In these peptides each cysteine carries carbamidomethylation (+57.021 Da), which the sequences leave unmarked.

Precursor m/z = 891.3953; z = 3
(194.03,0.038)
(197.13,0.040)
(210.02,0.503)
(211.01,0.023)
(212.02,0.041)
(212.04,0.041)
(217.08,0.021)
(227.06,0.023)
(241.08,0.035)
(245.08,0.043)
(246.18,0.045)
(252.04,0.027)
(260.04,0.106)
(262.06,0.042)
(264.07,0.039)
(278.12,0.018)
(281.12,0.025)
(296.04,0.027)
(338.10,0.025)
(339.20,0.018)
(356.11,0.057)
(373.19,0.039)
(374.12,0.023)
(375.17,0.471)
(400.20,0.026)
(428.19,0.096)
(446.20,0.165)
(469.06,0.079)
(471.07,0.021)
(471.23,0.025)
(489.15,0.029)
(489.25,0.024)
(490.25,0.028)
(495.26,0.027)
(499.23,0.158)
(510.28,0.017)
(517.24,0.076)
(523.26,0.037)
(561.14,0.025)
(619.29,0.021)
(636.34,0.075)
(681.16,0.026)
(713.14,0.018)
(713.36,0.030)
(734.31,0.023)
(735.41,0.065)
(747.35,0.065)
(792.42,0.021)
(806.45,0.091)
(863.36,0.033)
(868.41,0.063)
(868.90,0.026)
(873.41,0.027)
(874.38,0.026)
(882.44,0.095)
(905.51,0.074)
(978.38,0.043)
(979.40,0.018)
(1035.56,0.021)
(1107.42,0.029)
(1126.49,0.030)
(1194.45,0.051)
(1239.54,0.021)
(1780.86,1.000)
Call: ISGQHLVAVEEDAESEDEDEEDVK [good]
PTMs: none | Formula: C109H170N28O50 | Calculated mass: 2671.1621 Da | Explained intensity: 14% | Backbone bonds with an ion: 13 of 23 | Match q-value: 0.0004 | Protein match: Nucleophosmin (Npm1, Q61937)
Fragment annotation:
y2+: 246.18
y4+: 490.25
a5+: 495.26
b5+: 523.26
y5+: 619.29
b6+: 636.34
y6+: 734.31
b7+: 735.41
b8+: 806.45
y7+: 863.36
b9+: 905.51
y8+: 978.38
y9+: 1107.42
y10+: 1194.45

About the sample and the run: Taxon: Mus musculus. Recorded for this sample: strain: C57BL/6J; material: testis; time: 8 weeks of age; extract: calmodulin immunoprecipitation eluate. The sample was digested using trypsin. Which instrument? Q Exactive HF. Peaks come from MaxQuant's processed lists, in which most multiply charged fragments are given as 1+.